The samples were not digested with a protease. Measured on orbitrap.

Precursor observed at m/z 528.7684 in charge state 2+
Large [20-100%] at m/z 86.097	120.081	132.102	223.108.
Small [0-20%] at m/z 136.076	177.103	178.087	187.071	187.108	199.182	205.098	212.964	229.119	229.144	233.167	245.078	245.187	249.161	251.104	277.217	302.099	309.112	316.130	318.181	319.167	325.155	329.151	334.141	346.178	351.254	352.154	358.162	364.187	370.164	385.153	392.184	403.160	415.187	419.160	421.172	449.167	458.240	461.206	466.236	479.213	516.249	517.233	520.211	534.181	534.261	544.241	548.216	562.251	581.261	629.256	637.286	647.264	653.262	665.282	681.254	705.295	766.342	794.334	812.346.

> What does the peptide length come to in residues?
9 residues in total.

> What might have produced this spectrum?
SYLDEGFLL
Assignment confidence: confident, 99%

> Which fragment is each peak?
86.097 Imm-L/I
120.081 Imm-F
132.102 y1+
136.076 Imm-Y
177.103 int GF-CO
187.071 int EG
205.098 int GF
223.108 a2+
229.119 int LD
245.078 int DE
245.187 y2+
251.104 b2+
302.099 int DEG
316.130 int EGF-H2O
318.181 int GFL
334.141 int EGF
346.178 b3-H2O+
358.162 int LDE
364.187 b3+
392.184 int YLD
449.167 int DEGF
461.206 b4-H2O+
479.213 b4+
637.286 a6+
647.264 b6-H2O+
665.282 b6+
794.334 b7-H2O+
812.346 b7+

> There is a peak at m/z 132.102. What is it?
The peak at m/z 132.102 is assigned to y1+, which represents the last residue (L), charge 1+.

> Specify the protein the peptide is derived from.
T-complex protein 1 subunit beta (CCT2, P78371), residues 212 to 220.

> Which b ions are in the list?
b2, b3, b4, b6 and b7.

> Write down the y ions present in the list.
y1 and y2.